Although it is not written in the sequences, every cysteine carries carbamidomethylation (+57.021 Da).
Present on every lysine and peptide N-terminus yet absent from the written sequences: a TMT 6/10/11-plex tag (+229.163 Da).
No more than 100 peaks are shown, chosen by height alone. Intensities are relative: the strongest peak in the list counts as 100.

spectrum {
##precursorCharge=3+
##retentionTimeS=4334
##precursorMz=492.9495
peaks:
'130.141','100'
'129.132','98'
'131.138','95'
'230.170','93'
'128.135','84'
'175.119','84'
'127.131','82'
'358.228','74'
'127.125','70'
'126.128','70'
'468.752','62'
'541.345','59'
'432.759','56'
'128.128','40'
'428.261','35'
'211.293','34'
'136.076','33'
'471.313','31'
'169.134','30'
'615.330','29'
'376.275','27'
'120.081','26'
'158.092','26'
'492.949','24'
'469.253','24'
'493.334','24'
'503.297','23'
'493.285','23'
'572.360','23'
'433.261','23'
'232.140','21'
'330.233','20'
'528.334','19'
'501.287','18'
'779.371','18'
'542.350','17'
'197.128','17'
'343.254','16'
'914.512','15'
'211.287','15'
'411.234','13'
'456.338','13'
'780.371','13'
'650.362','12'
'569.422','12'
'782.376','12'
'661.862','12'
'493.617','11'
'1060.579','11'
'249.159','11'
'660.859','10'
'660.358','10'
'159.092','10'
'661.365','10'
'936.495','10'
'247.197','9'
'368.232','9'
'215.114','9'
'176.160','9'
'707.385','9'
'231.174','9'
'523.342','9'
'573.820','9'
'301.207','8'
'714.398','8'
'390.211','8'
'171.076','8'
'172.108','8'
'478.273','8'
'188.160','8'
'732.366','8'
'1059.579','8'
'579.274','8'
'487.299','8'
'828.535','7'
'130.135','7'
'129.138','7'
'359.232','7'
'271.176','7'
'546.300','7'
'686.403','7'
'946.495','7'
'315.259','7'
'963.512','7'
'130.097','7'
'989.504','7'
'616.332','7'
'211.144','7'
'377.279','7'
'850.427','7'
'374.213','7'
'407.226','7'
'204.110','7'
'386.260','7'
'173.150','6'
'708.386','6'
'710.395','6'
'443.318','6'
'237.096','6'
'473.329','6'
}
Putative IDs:
  VGDNVLYLAQR | confident
Modifications: only the fixed ones
Calculated monoisotopic mass: 1475.8299 Da
Matched intensity: 49%
Source protein: Ferredoxin-2, mitochondrial (Fdx2, Q9CPW2)
Position in protein: 77-87
Residues whose order the peaks leave open: V1-G2, A9-Q10
What each peak is: 126.128 reporter | 127.125 reporter | 127.131 reporter | 128.128 reporter | 128.135 reporter | 129.132 reporter | 129.138 reporter | 130.135 reporter | 130.141 reporter | 131.138 reporter | 136.076 immonium Y | 158.092 y1-NH3 | 175.119 y1 | 230.170 tag ion | 231.174 tag ion M+1 | 374.213 y3 | 386.260 b2 | 487.299 y4 | 492.949 prec^3+ | 493.285 prec^3+ M+1 | 493.617 prec^3+ M+2 | 501.287 b3 | 546.300 y9^2+ | 615.330 b4 | 616.332 b4 M+1 | 650.362 y5 | 686.403 a5 | 714.398 b5

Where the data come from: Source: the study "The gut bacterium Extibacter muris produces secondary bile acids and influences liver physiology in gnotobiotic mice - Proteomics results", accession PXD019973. Derived from Mus musculus. Conditions of this sample: material: liver. The enzyme used for digestion was trypsin. Spectra were acquired on Q Exactive HF.